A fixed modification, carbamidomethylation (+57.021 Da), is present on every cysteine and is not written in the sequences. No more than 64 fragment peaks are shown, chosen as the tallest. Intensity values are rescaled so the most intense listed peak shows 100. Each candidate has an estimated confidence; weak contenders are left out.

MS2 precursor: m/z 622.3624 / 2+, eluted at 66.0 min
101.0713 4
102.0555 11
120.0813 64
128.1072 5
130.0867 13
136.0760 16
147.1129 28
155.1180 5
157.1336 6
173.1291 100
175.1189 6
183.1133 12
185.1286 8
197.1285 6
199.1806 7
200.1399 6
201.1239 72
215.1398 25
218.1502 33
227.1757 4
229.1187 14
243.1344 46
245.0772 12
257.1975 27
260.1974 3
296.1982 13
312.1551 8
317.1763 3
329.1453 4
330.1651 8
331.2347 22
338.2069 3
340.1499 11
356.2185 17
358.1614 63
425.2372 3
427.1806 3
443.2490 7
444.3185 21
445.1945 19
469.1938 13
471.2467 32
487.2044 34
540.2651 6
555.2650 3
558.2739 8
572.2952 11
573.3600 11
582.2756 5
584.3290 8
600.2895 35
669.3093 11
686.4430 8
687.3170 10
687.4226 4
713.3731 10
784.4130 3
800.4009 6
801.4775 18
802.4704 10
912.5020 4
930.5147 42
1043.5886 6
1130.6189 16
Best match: ISIEDIELIAK (confident, 99%)
Mods: none | Molecular formula: C56H98N12O19 | Calculated monoisotopic mass: 1242.7071 Da | Cleavages seen: 10 of 10 | Protein: tyrosine ammonia-lyase (HMPREF9195_00718, A0AA87TFD7) | Neutral mass: 1242.710 Da
Peak identities:
173.1291  a2
201.1239  b2
358.1614  IED internal
243.1344  IE internal
930.5147  y8
487.2044  EDIE internal
218.1502  y2
471.2467  IEDI internal
147.1129  y1
215.1398  IE-CO internal
331.2347  y3
444.3185  y4
445.1945  SIED internal
801.4775  y7
356.2185  IEL internal
1130.6189  y10
229.1187  DI internal
296.1982  b3-H2O
130.0867  y1-NH3
183.1133  b2-H2O
245.0772  ED internal
573.3600  y5
102.0555  imm. E
340.1499  IED-H2O internal
558.2739  b5
686.4430  y6
185.1286  IA internal
330.1651  SIE internal
312.1551  SIE-H2O internal
443.2490  b4
199.1806  LI-CO internal
540.2651  b5-H2O
157.1336  IA-CO internal
200.1399  y2-H2O
1043.5886  y9
800.4009  b7
227.1757  LI internal
912.5020  y8-H2O
338.2069  IEL-H2O internal
425.2372  b4-H2O

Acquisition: The sample: material: cell pellet. Digested with trypsin. The peptides were measured on Q Exactive.